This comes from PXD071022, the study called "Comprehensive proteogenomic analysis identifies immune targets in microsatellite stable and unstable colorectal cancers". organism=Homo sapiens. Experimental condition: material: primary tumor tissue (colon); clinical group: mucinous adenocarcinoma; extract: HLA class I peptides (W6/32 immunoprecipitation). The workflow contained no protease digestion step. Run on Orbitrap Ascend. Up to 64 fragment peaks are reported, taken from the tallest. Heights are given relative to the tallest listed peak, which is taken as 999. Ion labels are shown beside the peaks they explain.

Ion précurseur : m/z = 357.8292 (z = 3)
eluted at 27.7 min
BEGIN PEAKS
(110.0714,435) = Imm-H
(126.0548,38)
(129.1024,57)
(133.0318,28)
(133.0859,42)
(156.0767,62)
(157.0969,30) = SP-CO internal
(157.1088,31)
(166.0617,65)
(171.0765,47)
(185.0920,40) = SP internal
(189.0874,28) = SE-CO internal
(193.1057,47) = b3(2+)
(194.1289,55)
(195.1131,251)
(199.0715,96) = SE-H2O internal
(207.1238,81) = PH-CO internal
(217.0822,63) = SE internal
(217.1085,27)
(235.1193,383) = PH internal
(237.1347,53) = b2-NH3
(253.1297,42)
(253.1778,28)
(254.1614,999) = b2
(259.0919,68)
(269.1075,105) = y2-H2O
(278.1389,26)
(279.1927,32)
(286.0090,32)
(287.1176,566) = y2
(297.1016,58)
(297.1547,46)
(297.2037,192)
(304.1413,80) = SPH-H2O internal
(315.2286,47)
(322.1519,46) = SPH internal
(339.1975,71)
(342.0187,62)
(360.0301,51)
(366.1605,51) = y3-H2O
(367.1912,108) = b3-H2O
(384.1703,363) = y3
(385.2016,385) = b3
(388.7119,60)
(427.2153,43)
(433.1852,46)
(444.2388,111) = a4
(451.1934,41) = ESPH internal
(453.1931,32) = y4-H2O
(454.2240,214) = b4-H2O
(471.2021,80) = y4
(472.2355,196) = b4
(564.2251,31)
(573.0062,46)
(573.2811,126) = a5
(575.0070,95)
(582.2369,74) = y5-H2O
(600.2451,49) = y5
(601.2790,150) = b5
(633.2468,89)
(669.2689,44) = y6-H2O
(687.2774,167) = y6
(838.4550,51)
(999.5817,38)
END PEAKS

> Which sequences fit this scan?
RPMSESPHM
Conf.: high

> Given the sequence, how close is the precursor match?
Calc. m/z 357.8285, error +1.9 ppm.

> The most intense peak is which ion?
That peak, m/z 254.1614, is b2: the first 2 residues (RP), charge 1+.